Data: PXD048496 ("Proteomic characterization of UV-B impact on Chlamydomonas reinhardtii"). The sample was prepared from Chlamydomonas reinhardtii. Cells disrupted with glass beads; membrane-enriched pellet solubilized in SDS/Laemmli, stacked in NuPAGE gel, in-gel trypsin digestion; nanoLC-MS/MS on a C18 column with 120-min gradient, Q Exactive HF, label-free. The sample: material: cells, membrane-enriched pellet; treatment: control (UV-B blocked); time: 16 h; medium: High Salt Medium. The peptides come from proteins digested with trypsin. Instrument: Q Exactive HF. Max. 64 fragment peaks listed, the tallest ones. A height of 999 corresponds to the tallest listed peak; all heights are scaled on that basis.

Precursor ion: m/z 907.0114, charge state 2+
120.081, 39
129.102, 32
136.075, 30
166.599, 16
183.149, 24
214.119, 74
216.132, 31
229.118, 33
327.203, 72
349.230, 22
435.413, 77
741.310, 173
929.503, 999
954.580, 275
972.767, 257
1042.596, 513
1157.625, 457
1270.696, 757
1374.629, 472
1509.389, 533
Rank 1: LDVSKLDLPGLTSVAER (0.90)
Modified residues: none | Mass error: +4.9 ppm | Intensity explained: 57% | Taxon: Chlamydomonas reinhardtii | Order taken from the database: L1-D2, V3-K5, P9-R17
What each peak is: 216.132 = internal SK, 229.118 = b(2), 929.503 = y(9), 1042.596 = y(10), 1157.625 = y(11), 1270.696 = y(12)